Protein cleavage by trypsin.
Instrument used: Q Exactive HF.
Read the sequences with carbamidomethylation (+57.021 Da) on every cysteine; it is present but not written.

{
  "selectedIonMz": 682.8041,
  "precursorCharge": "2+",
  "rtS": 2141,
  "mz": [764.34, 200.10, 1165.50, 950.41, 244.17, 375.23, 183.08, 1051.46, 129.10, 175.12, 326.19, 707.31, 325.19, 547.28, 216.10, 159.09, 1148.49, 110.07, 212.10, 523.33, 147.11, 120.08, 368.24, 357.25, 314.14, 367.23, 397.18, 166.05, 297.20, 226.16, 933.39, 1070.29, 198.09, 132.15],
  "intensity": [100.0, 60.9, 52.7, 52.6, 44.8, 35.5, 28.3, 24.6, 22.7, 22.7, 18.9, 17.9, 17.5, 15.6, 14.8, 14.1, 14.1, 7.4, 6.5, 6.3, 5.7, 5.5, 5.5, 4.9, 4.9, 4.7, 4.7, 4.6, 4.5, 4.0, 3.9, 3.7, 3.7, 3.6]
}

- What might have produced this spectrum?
  AQNTWGCGN[+0.9840]SLR
Certainty: very high

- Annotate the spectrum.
  764.34 (y7); 200.10 (b2); 1165.50 (y10); 950.41 (y8); 375.23 (y3); 183.08 (b2-NH3); 1051.46 (y9); 175.12 (y1); 707.31 (y6); 547.28 (y5); 216.10 (NT internal); 159.09 (immonium W); 314.14 (b3); 397.18 (b4-H2O); 933.39 (y8-NH3); 198.09 (NT-H2O internal)